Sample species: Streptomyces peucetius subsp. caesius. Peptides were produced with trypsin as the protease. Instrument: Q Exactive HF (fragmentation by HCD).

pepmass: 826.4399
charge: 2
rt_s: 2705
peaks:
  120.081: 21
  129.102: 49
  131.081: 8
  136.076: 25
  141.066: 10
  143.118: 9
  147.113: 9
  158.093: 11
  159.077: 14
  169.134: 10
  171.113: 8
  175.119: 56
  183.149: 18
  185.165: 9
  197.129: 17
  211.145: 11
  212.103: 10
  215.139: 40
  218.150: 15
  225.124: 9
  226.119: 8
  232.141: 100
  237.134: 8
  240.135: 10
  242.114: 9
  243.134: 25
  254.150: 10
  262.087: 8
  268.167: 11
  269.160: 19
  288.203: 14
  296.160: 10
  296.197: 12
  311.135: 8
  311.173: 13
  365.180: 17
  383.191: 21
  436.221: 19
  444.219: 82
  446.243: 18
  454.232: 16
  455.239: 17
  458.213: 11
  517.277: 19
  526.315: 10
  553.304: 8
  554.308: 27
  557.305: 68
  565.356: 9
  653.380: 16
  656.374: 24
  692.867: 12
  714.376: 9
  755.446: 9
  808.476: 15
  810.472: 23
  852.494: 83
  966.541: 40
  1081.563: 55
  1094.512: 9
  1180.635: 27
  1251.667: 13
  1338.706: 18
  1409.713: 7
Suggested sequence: ELASAVDNPVVLPDGR 0.99
Molecular formula: C71H118N20O25; Monoisotopic mass: 1650.8577 Da; Precursor mass error: +4.6 ppm; Bonds covered: 13 of 15; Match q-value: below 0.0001; Source protein: Histidine ammonia-lyase (hutH, A0ABY6IHZ8); Position in protein: 309-324; Observed mass: 1650.865 Da; Residues whose order the peaks leave open: E1-L2, P13-D14
Fragment assignments:
131.081 internal AS-CO
141.066 internal AS-H2O
143.118 internal AV-CO
158.093 y1-NH3
159.077 internal AS
169.134 internal PV-CO
171.113 internal AV
175.119 y1
183.149 internal LP-CO
197.129 internal PV
211.145 internal LP
212.103 internal NP
215.139 a2
225.124 b2-H2O
232.141 y2
243.134 b2
296.160 b3-H2O
296.197 internal PVV
311.173 internal NPV
383.191 b4-H2O
444.219 y4
454.232 b5-H2O
553.304 b6-H2O
557.305 y5
656.374 y6
755.446 y7
852.494 y8
966.541 y9
1081.563 y10
1180.635 y11
1251.667 y12
1338.706 y13